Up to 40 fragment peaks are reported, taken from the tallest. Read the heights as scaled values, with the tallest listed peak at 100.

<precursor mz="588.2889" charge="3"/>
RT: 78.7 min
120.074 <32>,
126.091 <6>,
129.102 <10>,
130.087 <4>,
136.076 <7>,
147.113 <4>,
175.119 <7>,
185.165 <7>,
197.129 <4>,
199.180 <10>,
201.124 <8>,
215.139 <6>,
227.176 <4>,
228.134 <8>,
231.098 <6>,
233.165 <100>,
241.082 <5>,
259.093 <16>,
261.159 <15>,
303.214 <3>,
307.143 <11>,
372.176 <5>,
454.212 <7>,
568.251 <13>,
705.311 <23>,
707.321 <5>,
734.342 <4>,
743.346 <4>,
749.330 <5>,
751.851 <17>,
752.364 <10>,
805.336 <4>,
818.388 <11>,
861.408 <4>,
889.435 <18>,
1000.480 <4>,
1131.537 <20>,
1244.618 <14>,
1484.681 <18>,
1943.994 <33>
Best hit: FIEELNQALHNFC(cam)K
Confidence: confident
Bonds covered: 10 of 13
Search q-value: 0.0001
Measured neutral mass: 1761.845 Da
Order not fixed by the main ion series: F1-I2, N6-Q7
Fragment ions:
129.102  y1-H2O
130.087  y1-NH3
147.113  y1
228.134  internal-LN
231.098  internal-EE-CO
233.165  a2
241.082  internal-EE-H2O
259.093  internal-EE
261.159  b2
307.143  y2
372.176  internal-IEE
454.212  y3
568.251  y4
705.311  y5
743.346  y12-NH3^2
751.851  y12^2
818.388  y6
889.435  y7
1131.537  y9
1244.618  y10
1484.681  y12-H2O

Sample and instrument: The sample derives from Plasmodium falciparum 3D7. Recorded for this sample: strain: 3D7; material: schizont-stage parasites (saponin-lysed infected erythrocytes); treatment: vehicle (DMSO); time: 11 hours labelling, 34 to 45 hours post-invasion; medium: RPMI 1640 with Albumax II; extract: YnMyr-labelled proteins, neutravidin enriched. Proteins were digested with trypsin. Instrument used: Q Exactive.